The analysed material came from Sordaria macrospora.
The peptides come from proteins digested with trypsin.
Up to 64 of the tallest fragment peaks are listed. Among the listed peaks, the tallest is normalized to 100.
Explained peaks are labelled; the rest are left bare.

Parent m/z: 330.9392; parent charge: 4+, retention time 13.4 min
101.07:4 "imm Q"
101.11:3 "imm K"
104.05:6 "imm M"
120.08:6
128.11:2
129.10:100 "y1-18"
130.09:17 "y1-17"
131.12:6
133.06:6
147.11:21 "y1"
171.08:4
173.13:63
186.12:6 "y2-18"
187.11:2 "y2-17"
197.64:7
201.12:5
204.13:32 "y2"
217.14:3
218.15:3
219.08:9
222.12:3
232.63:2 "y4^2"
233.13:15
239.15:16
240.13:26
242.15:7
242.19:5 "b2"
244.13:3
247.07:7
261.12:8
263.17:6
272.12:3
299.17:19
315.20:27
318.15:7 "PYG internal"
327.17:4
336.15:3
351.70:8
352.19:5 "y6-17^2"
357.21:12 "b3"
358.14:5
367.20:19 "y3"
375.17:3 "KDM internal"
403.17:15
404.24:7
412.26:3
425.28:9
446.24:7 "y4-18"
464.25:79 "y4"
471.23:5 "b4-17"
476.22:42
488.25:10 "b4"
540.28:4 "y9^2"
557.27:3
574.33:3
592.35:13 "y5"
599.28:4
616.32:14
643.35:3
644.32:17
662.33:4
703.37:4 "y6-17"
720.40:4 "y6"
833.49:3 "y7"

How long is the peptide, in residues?
A total of 11 residues.

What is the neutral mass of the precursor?
Subtract 1.00728 from the m/z and multiply the result by 4: 1319.728 Da.

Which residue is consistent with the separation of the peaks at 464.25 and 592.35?
The match is lysine (K): gap 128.10, residue mass 128.09.

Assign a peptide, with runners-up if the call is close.
IKDMLQKPYGK (99%)

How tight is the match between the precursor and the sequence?
The m/z calculates to 330.9391, so the error is +0.4 ppm.